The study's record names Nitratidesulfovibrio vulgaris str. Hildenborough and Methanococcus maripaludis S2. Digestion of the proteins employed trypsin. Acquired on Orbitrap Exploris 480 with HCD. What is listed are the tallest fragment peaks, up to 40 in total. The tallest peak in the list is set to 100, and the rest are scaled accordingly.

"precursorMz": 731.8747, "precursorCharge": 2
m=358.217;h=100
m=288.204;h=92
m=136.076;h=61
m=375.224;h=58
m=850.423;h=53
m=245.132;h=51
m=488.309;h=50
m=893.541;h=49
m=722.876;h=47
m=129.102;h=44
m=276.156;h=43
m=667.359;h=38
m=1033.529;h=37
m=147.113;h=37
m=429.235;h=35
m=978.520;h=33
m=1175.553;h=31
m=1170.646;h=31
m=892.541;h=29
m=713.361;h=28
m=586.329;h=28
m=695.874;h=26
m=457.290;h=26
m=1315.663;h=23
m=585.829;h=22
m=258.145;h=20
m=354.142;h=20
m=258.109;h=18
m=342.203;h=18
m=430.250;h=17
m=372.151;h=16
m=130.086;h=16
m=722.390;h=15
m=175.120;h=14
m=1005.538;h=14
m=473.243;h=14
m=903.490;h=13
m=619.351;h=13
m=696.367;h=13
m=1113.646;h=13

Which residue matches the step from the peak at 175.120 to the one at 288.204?
For a gap of 113.084, the match is leucine or isoleucine (L/I), with residue mass 113.084.

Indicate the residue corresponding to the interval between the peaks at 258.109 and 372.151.
The distance between the peaks is 114.042, which fits the residue mass of asparagine (N), 114.043.

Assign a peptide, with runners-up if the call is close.
1) EQNIKHFYDIR, high, 99%

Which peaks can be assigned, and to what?
175.12 [y1]; 288.20 [y2]; 713.36 [y5]; 850.42 [y6]; 978.52 [y7]; 667.36 [y10^2+]; 258.11 [b2]; 372.15 [b3]; 1175.55 [b9]; 354.14 [b3-H2O]; 722.88 [precursor-H2O^2+]; 136.08 [immonium Y]

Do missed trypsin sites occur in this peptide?
It contains 1, located after K5.

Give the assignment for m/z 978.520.
m/z 978.520 is due to y7, that is, the last 7 residues (KHFYDIR), charge 1+.

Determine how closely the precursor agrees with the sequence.
Expected m/z 731.8755; deviation -1.1 ppm.

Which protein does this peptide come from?
3-isopropylmalate dehydratase large subunit (leuC, Q6LY44, Methanococcus maripaludis), residues 88 to 98.